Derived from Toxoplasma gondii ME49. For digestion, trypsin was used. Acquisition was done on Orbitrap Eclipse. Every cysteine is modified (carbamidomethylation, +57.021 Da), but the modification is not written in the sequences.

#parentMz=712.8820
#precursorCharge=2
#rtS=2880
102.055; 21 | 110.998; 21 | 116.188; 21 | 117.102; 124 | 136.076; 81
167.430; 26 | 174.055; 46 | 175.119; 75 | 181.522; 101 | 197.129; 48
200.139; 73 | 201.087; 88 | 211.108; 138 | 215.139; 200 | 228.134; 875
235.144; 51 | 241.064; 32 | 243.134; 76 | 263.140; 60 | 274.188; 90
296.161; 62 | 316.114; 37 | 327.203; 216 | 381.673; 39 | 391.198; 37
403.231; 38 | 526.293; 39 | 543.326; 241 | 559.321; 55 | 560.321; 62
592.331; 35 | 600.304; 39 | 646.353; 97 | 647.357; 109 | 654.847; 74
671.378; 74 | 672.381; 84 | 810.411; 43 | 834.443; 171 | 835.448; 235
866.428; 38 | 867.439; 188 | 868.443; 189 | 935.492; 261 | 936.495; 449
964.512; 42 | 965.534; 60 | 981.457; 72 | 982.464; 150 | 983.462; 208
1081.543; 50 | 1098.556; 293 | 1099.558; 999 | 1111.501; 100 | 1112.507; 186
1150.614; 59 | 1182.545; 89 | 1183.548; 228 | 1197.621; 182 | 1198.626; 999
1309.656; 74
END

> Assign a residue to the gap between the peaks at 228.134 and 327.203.
The residue mass of valine (V) is 99.068, which matches the gap of 99.069.

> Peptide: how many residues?
12 residues.

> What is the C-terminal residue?
Residue: arginine (R).

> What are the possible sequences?
VQVYTYQPATVR, 99%

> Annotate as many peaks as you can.
immonium Y = 136.076, y1 = 175.119, a2 = 200.139, b2-17 = 211.108, b2 = 228.134, y2 = 274.188, b3 = 327.203, QVY internal = 391.198, y5-17 = 526.293, y5 = 543.326, y6 = 671.378, y7 = 834.443, y8 = 935.492, y9-17 = 1081.543, y9 = 1098.556, y10 = 1197.621